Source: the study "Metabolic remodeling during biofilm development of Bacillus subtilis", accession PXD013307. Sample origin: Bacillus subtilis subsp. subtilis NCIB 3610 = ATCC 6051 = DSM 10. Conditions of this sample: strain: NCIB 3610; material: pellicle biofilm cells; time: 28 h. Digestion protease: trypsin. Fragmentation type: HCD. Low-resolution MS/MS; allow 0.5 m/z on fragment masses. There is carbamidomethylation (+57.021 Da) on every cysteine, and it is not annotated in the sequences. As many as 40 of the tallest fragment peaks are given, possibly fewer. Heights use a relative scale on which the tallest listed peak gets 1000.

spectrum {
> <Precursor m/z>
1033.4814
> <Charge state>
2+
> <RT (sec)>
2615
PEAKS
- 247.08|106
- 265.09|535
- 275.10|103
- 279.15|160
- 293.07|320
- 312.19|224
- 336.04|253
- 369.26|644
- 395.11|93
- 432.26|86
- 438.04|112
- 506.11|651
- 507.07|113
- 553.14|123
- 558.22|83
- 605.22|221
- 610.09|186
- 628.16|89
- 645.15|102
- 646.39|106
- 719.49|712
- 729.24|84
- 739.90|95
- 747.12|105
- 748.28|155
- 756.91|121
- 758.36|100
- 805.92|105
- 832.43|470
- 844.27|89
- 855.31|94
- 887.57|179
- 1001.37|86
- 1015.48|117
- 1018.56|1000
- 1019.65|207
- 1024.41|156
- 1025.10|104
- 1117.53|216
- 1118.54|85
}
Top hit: EYYDGFSSVWLNVHGHR
Match confidence: near certain, 99%
PTMs: none
Monoisotopic mass: 2064.9442 Da
Precursor error: +1.9 ppm
Share of listed intensity explained: 79%
Cleavages seen: 13 of 16
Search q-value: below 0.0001
Protein: L-Lysine--8-amino-7-oxononanoate transaminase (bioK, P53555)
Organism: Bacillus subtilis
Observed mass: 2064.948 Da
Order not shown by the fragments: E1-Y2, H16-R17
Fragment ions:
a2: 265.09
b2-H2O: 275.10
b2: 293.07
y2: 312.19
y3: 369.26
b3-H2O: 438.04
y4: 506.11
y4 iso1: 507.07
b4-H2O: 553.14
y5: 605.22
b5-H2O: 610.09
b5: 628.16
y11²⁺: 646.39
y6: 719.49
y13²⁺: 748.28
y14²⁺: 805.92
y7: 832.43
b7-H2O: 844.27
y15²⁺: 887.57
y8: 1018.56
y8 iso1: 1019.65
p-H2O²⁺: 1024.41
y9: 1117.53
y9 iso1: 1118.54